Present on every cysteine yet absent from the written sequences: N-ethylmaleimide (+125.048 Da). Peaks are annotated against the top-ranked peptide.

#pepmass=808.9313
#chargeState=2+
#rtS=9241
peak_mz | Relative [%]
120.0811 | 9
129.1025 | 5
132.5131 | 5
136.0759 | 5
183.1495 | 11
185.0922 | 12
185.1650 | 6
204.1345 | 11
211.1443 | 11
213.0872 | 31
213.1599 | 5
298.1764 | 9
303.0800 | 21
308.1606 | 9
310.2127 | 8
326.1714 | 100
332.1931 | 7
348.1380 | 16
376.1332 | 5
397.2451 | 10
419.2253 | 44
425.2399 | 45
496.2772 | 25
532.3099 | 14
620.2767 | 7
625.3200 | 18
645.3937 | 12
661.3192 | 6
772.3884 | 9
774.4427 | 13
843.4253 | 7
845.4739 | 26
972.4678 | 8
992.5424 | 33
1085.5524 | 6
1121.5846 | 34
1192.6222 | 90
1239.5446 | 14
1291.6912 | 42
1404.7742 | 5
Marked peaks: 204.1345 y2 +GK | 332.1931 y3 +Q | 419.2253 y4 +S | 532.3099 y5 +I | 645.3937 y6 +L | 774.4427 y7 +E | 845.4739 y8 +A | 992.5424 y9 +F | 1121.5846 y10 +Q(deam) | 1192.6222 y11 +A | 1291.6912 y12 +V | 1404.7742 y13 +I | 213.0872 b2 +DP | 326.1714 b3 +I | 425.2399 b4 +V | 496.2772 b5 +A | 625.3200 b6 +Q(deam) | 772.3884 b7 +F | 843.4253 b8 +A | 972.4678 b9 +E | 1085.5524 b10 +L | 129.1025 y1-H2O | 308.1606 b3-H2O | 185.0922 a2 | 298.1764 a3 | 397.2451 a4 | 183.1495 int(PI-CO) | 185.1650 int(IV-CO) | 211.1443 int(PI) | 213.1599 int(IV) | 310.2127 int(PIV) | 120.0811 imm(F)
Proposed peptide: DPIVAQ(deam)FAELISQGK 99%
Modified residues: deamidation on Q6
Molecular formula: C73H117N17O24
Precursor mass error: +1.4 ppm
Matched intensity: 89%
Bonds covered: 12 of 14
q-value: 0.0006

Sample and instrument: Derived from Drosophila melanogaster. Sample conditions: strain: S2R+; material: cells; silac mix: Hakai knockdown (heavy) vs lacZ control knockdown (light), forward. Proteolysis: trypsin. Fragmentation: HCD; instrument: Q Exactive Plus.